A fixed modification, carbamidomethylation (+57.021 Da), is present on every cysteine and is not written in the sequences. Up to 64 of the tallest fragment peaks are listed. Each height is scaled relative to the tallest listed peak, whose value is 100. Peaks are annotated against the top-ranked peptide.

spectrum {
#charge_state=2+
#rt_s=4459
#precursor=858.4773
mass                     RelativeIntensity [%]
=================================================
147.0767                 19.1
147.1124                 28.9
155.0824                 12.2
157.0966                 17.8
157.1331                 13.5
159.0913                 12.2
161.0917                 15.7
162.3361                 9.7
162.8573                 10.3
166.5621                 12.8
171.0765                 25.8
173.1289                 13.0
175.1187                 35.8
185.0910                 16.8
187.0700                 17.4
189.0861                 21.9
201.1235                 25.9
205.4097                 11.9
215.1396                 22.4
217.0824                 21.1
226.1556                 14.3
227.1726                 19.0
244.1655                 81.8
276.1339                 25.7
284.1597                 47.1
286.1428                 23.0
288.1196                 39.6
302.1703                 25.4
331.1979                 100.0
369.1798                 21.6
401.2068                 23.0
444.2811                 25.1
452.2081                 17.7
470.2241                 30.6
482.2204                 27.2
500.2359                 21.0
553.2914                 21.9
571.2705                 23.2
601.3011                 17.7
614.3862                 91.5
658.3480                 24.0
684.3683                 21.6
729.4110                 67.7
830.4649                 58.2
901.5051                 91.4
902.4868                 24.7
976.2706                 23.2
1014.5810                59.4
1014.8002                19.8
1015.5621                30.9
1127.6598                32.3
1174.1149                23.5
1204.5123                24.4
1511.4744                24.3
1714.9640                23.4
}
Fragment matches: [(147.1124, "y1"), (244.1655, "y2"), (331.1979, "y3"), (444.2811, "y4"), (614.3862, "y6"), (729.4110, "y7"), (830.4649, "y8"), (901.5051, "y9"), (1014.5810, "y10"), (1127.6598, "y11"), (189.0861, "b2"), (302.1703, "b3"), (226.1556, "y2-H2O"), (171.0765, "b2-H2O"), (284.1597, "b3-H2O"), (500.2359, "b5-H2O"), (571.2705, "b6-H2O"), (161.0917, "a2"), (157.0966, "internal-SP-CO"), (173.1289, "internal-SL-CO"), (185.0910, "internal-SP"), (187.0700, "internal-DA"), (201.1235, "internal-SL"), (215.1396, "internal-LT"), (217.0824, "internal-TD"), (288.1196, "internal-TDA")]
Proposed peptide: TSLTDALLATN[+0.9840]GIISPK (99%)
PTMs: deamidation on N11
Chemical formula: C75H130N18O27
Monoisotopic mass: 1714.9353 Da
Intensity explained: 62%
Bonds covered: 12 of 16
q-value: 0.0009

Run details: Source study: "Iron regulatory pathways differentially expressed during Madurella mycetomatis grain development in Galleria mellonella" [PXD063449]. Sampled organism(s): Madurella mycetomatis. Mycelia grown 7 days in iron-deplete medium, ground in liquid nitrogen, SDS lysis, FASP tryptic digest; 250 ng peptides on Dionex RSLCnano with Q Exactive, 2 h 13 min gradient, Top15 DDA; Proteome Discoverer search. The sample: strain: MM55; material: mycelia; treatment: iron limitation; time: 7 days; medium: iron-deplete yeast nitrogen base with glucose and glutamine, pH 6.5; extract: SDS lysate, FASP tryptic digest. Protein digestion was performed with trypsin. The fragmentation method was HCD, and the measurements were made on Q Exactive.